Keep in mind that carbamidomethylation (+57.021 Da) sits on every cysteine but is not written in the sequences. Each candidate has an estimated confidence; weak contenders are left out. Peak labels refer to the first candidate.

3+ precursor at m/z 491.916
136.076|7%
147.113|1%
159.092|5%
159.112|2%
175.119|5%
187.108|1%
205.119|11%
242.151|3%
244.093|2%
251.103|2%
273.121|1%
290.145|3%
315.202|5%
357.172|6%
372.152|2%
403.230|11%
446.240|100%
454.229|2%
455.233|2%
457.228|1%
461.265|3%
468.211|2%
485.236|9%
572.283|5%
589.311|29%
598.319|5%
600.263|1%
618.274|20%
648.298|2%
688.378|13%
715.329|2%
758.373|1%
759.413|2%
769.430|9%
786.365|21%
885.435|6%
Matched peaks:
y4 589.311
b8 786.365
b6 618.274
y5 688.378
y3 403.230
b5-18 485.236
b9 885.435
y1 175.119
imm. W 159.092
y4-17 572.283
y2 290.145
b7 715.329
y6 759.413
b6-18 600.263
a8 758.373
y2-17 273.121
Peptide candidates:
  KGTESDPAVWLDR (0.99)
PTMs: none
Elemental formula: C64H100N18O22
Bonds covered: 7 of 12
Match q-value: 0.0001
Protein's organism: Trichoplusia ni
Order not fixed by the main ion series: K1-D6

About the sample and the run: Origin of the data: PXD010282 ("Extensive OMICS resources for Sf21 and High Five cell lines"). Species in the dataset: Spodoptera frugiperda and Trichoplusia ni. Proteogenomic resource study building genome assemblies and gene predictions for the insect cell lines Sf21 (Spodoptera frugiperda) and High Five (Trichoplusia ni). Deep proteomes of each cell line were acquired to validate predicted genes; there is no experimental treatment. The sample: strain: High Five; material: cells; extract: tryptic peptides, high pH reversed-phase prefractionated; method: MaxQuant Andromeda peak list, HCD FTMS. Peptides were produced with trypsin as the protease. Processing: isotope clusters collapsed and converted to charge 1; other peaks left as measured.